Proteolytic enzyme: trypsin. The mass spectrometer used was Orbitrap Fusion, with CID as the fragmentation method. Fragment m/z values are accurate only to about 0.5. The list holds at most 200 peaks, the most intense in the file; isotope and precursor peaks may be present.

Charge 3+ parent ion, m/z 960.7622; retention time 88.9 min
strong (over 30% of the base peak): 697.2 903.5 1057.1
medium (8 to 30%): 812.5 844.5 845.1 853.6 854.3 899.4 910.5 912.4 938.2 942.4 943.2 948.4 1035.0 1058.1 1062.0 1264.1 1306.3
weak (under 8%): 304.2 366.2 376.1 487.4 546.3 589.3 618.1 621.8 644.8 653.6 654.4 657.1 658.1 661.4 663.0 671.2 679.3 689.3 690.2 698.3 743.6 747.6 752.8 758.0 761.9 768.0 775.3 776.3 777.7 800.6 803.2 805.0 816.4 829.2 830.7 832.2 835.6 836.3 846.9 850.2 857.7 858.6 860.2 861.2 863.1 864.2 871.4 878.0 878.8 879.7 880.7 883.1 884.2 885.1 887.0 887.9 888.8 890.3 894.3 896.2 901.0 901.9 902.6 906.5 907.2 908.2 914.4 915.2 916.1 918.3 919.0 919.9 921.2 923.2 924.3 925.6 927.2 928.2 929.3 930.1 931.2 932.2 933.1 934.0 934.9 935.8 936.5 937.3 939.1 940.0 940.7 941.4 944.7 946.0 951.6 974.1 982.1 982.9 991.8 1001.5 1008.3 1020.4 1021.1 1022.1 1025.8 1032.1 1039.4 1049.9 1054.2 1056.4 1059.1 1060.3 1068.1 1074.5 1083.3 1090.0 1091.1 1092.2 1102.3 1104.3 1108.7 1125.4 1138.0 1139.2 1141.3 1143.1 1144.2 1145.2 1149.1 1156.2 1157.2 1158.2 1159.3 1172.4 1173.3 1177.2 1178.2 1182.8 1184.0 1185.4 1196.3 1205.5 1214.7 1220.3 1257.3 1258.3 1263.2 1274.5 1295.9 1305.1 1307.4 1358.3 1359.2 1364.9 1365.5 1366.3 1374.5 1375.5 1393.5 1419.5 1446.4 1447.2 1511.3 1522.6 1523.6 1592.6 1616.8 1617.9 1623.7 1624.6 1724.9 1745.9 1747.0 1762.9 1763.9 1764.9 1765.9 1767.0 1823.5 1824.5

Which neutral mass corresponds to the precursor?
A neutral mass of 2879.265 Da follows from (m/z − 1.00728) × 3.

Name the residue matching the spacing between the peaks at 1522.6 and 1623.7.
Difference 101.1, in line with threonine (T) (residue mass 101.0).

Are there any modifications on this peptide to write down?
Yes, modified as follows: a TMT 6/10/11-plex tag on the N-terminus.

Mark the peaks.
b(5) (689.3) | b(5) isotope (690.2) | y(5) (697.2) | y(5) isotope (698.3) | b(6) (776.3) | b(14)^2+ (812.5) | b(7)-H2O (845.1) | b(15)-H2O^2+ (853.6) | y(7) (899.4) | b(16)-H2O^2+ (903.5) | b(16)^2+ (912.4) | y(8)-H2O (938.2) | y(8)-H2O isotope (939.1) | b(19)^2+ (1035.0) | y(9)-H2O (1039.4) | y(9) (1057.1) | y(9) isotope (1058.1) | y(10) (1156.2) | y(10) isotope (1157.2) | b(11) (1306.3) | b(11) isotope (1307.4) | b(12) (1393.5) | b(13) (1522.6) | b(13) isotope (1523.6) | b(14) (1623.7) | b(14) isotope (1624.6) | b(16) (1823.5) | b(16) isotope (1824.5)

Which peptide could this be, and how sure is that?
1) (tmt)-AGEMASSAQDESETTVTGSDPFYDR (prob. 99%)

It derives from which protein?
Kinesin-like protein KIF1B (KIF1B, O60333), residues 859 to 883.

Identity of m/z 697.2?
The signal at m/z 697.2 is annotated y(5): the last 5 residues (PFYDR), charge 1+.

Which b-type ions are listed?
b5, b6, b11, b12, b13, b14, b16 and b19.